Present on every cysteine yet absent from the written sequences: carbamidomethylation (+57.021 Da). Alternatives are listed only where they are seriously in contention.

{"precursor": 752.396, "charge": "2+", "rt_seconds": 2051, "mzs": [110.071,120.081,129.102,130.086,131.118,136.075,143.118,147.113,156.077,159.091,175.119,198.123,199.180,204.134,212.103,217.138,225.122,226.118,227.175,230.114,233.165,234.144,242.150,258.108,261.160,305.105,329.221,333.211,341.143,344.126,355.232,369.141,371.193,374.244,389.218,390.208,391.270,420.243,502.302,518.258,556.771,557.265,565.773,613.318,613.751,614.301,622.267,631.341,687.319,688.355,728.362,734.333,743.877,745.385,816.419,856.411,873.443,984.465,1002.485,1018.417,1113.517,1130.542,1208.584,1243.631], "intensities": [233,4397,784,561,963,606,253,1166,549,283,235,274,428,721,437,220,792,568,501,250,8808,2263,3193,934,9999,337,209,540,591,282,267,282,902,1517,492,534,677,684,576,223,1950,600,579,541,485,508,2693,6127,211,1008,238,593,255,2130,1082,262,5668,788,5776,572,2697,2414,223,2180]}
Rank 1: FLLQEGANPNSVSK (prob. 99%)
PTMs: none; Intensity explained: 83%; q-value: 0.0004; Protein match: Ankyrin repeat protein (PSYICH_LOCUS1982, A0A9P0CG26); Neutral mass: 1502.777 Da; Order not shown by the fragments: F1-L2, P9-N10
Ion assignments:
| m/z | ion |
|---|---|
| 120.081 | imm F |
| 129.102 | y1-H2O |
| 130.086 | y1-NH3 |
| 147.113 | y1 |
| 199.180 | int(LL-CO) |
| 212.103 | int(NP) |
| 227.175 | int(LL) |
| 230.114 | int(QE-CO) |
| 233.165 | a2 |
| 234.144 | y2 |
| 242.150 | int(LQ) |
| 258.108 | int(QE) |
| 261.160 | b2 |
| 333.211 | y3 |
| 355.232 | int(LLQ) |
| 371.193 | int(LQE) |
| 374.244 | b3 |
| 420.243 | y4 |
| 502.302 | b4 |
| 556.771 | y11-H2O++ |
| 557.265 | y11-NH3++ |
| 565.773 | y11++ |
| 613.318 | y6-H2O |
| 631.341 | b5 |
| 688.355 | b6 |
| 728.362 | y7-NH3 |
| 743.877 | precursor-NH3++ |
| 745.385 | y7 |
| 816.419 | y8 |
| 856.411 | b8-NH3 |
| 873.443 | b8 |
| 984.465 | y10-H2O |
| 1002.485 | y10 |
| 1113.517 | y11-NH3 |
| 1130.542 | y11 |
| 1243.631 | y12 |

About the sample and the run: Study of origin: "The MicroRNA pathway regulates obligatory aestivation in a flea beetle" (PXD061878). The sample is from Psylliodes chrysocephalus. The sample: material: whole body, adult females (pool of 4). Cleaved with trypsin. The instrument in this experiment was Q Exactive; ions were fragmented by HCD.